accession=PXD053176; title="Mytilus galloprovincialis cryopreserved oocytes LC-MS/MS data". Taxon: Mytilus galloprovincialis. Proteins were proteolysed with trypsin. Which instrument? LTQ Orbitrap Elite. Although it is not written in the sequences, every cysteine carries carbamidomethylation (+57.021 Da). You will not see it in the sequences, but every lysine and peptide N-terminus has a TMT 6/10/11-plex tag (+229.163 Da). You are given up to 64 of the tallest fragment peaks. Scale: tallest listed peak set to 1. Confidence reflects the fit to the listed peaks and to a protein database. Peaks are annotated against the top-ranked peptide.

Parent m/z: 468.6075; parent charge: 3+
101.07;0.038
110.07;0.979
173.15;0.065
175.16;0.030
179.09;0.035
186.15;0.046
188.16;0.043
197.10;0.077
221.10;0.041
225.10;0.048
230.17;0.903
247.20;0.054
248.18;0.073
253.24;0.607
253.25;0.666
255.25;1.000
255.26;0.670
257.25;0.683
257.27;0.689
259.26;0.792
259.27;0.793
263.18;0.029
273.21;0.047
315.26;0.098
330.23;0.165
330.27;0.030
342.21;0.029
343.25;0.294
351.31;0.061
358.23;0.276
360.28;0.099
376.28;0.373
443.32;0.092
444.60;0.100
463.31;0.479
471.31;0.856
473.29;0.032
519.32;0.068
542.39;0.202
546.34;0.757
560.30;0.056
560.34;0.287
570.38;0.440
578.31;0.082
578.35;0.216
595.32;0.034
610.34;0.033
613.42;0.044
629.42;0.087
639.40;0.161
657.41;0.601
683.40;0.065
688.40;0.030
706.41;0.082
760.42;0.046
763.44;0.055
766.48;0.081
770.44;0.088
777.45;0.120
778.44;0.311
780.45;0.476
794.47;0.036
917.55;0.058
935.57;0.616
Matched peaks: y1 +K 376.28 | y2 +S 463.31 | y3 +M[Oxidation] 610.34 | b1 +L 343.25 | b2 +Q 471.31 | b3 +V 570.38 | b4 +S 657.41 | b5 +H 794.47 | y3-CH4SO 546.34 | y4-CH4SO 683.40 | y5-CH4SO 770.44 | b4-H2O 639.40 | b5-NH3 777.45 | a1 315.26 | a2 443.32 | a3 542.39 | a4 629.42 | a5 766.48 | imm Q 101.07 | imm H 110.07 | cleaved tag 230.17
Candidate: LQVSHM[Oxidation]SK (prob. 0.99)
Mods: oxidation on M6
Elemental formula: C55[13C]8H108N14[15N]2O17S
Mass error: -0.1 ppm
Explained intensity: 41%
Cleavages seen: 7 of 7
Organism: Mytilus galloprovincialis
Precursor neutral mass: 1402.801 Da
Order taken from the database: none